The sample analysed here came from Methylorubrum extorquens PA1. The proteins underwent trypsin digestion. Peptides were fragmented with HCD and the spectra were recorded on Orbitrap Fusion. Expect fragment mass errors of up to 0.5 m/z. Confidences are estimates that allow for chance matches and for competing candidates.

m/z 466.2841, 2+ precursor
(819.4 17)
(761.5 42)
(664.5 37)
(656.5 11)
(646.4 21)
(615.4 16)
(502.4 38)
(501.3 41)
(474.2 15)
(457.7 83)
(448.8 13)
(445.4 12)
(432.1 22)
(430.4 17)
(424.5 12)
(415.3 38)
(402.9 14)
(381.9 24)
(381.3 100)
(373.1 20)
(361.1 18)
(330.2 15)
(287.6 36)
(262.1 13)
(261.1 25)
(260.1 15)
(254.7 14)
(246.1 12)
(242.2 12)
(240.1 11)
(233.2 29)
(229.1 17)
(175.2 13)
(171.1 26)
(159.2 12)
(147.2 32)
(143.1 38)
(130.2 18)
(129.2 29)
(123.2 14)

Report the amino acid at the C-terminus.
Lysine (K).

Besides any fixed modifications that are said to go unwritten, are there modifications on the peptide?
No, none.

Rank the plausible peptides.
1. VAPYAGLIK, firm, 99%

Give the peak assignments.
129.2 y1-H2O, 143.1 a2, 147.2 y1, 171.1 b2, 240.1 a3, 242.2 y2-H2O, 260.1 y2, 381.3 y7(2+), 430.4 y4, 457.7 precursor-H2O(2+), 501.3 y5, 664.5 y6, 761.5 y7

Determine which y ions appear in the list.
y1, y2, y4, y5, y6 and y7.

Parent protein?
ABC transporter substrate-binding protein (KEC54_27775, A0AAX3WHV7), residues 354 to 362 (other genes whose proteins hold it: 1).

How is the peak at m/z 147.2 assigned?
The ion observed at m/z 147.2 is y1. It represents the last residue (K), charge 1+.

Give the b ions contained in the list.
b2.